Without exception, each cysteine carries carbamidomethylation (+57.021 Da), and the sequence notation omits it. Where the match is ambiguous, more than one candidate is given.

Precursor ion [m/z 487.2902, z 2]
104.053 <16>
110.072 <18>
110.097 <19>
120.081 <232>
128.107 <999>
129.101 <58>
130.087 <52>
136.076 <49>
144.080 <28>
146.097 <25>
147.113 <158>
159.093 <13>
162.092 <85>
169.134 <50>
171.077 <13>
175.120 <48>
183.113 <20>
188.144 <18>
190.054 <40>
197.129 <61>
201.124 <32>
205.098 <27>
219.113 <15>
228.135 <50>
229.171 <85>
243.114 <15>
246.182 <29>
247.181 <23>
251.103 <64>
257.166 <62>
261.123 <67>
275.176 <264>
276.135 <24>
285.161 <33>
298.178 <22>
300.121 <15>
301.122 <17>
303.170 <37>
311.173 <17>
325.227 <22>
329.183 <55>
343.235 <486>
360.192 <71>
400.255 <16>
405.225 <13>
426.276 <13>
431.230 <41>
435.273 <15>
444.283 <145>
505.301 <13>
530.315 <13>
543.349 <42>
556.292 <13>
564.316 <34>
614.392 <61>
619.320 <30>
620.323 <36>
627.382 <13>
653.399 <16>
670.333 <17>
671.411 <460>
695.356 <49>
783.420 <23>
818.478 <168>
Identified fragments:
| m/z | ion |
|---|---|
| 128.11 | a1+ |
| 343.24 | y3+ |
| 671.41 | y7+ |
| 275.18 | a2+ |
| 120.08 | imm(F) |
| 818.48 | y8+ |
| 147.11 | y1+ |
| 444.28 | y4+ |
| 360.19 | b3+ |
| 614.39 | y6+ |
| 197.13 | internal PV |
| 329.18 | internal GAVT |
| 130.09 | y1-NH3+ |
| 169.13 | internal PV-CO |
| 228.14 | internal GAV |
| 543.35 | y5+ |
| 431.23 | b4+ |
| 303.17 | b2+ |
| 285.16 | b2-H2O+ |
| 201.12 | internal VT |
| 246.18 | y2+ |
| 205.10 | internal FG |
| 276.14 | internal FGA |
| 298.18 | internal VTP |
| 183.11 | internal VT-H2O |
| 653.40 | y7-H2O+ |
| 426.28 | y4-H2O+ |
Putative peptide: (+42.01)-LFGAVTPVK 0.85 / something else 0.15
Modified residues: acetylation on the N-terminus | Monoisotopic mass: 972.5644 Da | Error: +1.5 ppm | Backbone bonds with an ion: 8 of 8 | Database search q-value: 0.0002 | Measured neutral mass: 972.566 Da | Order taken from the database: none

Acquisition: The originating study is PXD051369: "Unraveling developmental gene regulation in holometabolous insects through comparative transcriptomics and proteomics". Taxon: Bombyx mori. Experimental condition: material: whole animal; time: pupa, day 3 post-pupation; stage: pupa. The sample was digested using trypsin. The peptide ions were fragmented by HCD; the mass spectrometer was Orbitrap Exploris 480.